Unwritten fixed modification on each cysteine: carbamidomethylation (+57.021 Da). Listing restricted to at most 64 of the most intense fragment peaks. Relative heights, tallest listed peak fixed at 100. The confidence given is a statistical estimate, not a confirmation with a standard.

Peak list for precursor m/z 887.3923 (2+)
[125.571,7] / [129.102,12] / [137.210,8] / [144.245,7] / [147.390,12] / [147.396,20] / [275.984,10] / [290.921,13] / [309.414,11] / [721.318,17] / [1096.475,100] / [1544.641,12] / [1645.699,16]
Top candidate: KTTSMEPYDSEQMAR
Confidence in the match: 90%
Modified residues: none
Theoretical neutral mass: 1772.7709 Da
Precursor error: -0.5 ppm
Matched intensity: 59%
Order not shown by the fragments: T3-E6, P7-D9, S10-R15
Peak assignments:
y6	721.318
y9	1096.475
y13	1544.641
y14	1645.699

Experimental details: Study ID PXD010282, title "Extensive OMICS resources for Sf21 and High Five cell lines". Species listed for the study: Spodoptera frugiperda and Trichoplusia ni. Conditions of this sample: strain: High Five; material: cells; extract: tryptic peptides, high pH reversed-phase prefractionated; method: MaxQuant Andromeda peak list, HCD FTMS. The sample was digested using trypsin. Fragment peaks have been charge-reduced to 1+ wherever their charge could be determined.